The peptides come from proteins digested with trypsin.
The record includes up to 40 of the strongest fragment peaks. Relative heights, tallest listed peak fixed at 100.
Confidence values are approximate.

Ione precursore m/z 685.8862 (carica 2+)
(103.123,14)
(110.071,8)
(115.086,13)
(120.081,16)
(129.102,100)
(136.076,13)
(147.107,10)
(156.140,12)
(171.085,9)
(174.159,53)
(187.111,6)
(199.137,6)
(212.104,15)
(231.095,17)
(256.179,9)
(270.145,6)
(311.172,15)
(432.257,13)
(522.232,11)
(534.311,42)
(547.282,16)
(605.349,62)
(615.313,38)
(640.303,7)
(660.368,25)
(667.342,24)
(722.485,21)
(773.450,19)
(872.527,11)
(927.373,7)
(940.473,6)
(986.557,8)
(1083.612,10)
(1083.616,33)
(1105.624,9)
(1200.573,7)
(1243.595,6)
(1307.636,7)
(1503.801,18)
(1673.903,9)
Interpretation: STVPNVIIN(deam)GISR
Reliability: very strong
PTMs: deamidation on N9 | Chemical formula: C59H103N17O20 | Error: +1.0 ppm | Intensity explained: 18% | Backbone bonds with an ion: 7 of 12 | Precursor neutral mass: 1369.758 Da | Order not fixed by the main ion series: S1-V3, G10-R13
Peaks accounted for: 270.145 (b3-H2O), 432.257 (y4), 547.282 (y5), 660.368 (y6), 773.450 (y7), 872.527 (y8), 986.557 (y9), 1083.616 (y10)